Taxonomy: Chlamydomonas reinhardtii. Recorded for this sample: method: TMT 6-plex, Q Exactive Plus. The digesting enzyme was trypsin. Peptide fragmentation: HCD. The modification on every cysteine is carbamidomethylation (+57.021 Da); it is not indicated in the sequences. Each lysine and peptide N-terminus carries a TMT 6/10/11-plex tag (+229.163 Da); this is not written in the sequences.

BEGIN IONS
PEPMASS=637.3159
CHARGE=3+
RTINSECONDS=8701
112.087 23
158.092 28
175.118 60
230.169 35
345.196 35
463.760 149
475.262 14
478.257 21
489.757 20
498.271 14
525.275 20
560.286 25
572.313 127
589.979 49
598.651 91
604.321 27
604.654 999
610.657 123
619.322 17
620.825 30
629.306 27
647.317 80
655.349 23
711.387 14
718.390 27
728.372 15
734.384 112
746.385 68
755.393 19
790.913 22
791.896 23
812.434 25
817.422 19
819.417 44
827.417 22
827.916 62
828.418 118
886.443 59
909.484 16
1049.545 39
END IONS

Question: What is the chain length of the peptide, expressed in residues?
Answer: The peptide has 17 residues.

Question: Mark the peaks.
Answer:
- 175.118: y1
- 475.262: y5
- 572.313: y6
- 463.760: y9²⁺
- 345.196: b1
- 560.286: b4
- 647.317: b5
- 746.385: b6
- 817.422: b7
- 158.092: y1-NH3
- 711.387: y7-NH3
- 812.434: y8-NH3
- 909.484: y9-NH3
- 498.271: y10-H3PO4²⁺
- 655.349: y14-H3PO4²⁺
- 734.384: y16-H3PO4²⁺
- 629.306: b5-H2O
- 728.372: b6-H2O
- 886.443: b8-H3PO4
- 620.825: b11-H3PO4²⁺
- 755.393: b14-H3PO4²⁺
- 790.913: b15-H3PO4²⁺
- 819.417: b16-H3PO4²⁺
- 619.322: a5
- 718.390: a6
- 604.654: parent-H3PO4³⁺
- 112.087: imm. R-NH3
- 230.169: whole tag

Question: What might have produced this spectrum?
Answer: DGTGSVAS[Phospho]PTRPTAAGR
Reliability: 0.99

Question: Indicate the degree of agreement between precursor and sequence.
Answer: The calculated m/z equals 637.3159; accordingly, the error equals +0.1 ppm.

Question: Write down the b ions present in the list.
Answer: b1, b4, b5, b6 and b7.

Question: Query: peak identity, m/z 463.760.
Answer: At m/z 463.760: y9²⁺, corresponding to the last 9 residues (PTRPTAAGR), charge 2+.